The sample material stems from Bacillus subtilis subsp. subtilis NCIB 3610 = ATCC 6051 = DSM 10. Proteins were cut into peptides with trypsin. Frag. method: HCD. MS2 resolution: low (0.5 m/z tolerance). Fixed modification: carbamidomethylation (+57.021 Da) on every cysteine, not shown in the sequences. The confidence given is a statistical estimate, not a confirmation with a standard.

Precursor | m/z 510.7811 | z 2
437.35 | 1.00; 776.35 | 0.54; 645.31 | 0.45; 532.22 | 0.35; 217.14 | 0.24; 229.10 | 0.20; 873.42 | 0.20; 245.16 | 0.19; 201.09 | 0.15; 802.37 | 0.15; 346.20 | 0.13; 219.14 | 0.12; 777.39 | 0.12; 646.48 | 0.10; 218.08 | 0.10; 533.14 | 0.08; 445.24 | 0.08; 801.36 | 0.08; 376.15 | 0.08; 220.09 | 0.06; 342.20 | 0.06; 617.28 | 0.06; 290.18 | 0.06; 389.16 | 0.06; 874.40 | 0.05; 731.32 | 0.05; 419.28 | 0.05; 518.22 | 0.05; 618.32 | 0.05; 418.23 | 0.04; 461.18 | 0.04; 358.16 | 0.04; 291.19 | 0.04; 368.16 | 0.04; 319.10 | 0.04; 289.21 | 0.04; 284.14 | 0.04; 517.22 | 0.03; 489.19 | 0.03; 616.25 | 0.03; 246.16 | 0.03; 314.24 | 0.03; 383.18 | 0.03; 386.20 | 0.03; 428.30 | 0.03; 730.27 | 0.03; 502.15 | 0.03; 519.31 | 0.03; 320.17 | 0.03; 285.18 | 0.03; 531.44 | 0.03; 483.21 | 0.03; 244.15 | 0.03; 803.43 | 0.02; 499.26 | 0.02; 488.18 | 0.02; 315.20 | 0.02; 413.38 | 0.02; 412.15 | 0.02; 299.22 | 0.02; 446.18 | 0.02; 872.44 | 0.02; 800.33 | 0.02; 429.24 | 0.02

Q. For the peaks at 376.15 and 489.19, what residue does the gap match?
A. The spacing of 113.04 matches leucine or isoleucine (L/I), whose residue mass is 113.08.

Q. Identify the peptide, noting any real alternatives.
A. FPMISVGAAK 0.99

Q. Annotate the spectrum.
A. y2-NH3 at 201.09 | a2 at 217.14 | y2 at 218.08 | b2 at 245.16 | y3 at 289.21 | y4 at 346.20 | b3-H2O at 358.16 | b3 at 376.15 | y9 2+ at 437.35 | y5 at 445.24 | y5 iso1 at 446.18 | a4 at 461.18 | b4 at 489.19 | y6 at 532.22 | y6 iso1 at 533.14 | y7 at 645.31 | y7 iso1 at 646.48 | y8 at 776.35 | y8 iso1 at 777.39 | y9 at 873.42 | b9 at 874.40

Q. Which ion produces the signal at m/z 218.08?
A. The ion observed at m/z 218.08 is y2. It represents the last 2 residues (AK), charge 1+.

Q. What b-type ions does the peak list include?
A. b2, b3, b4 and b9.

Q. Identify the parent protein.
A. Putative peptide biosynthesis protein YydG (yydG, Q45595), residues 175 to 184.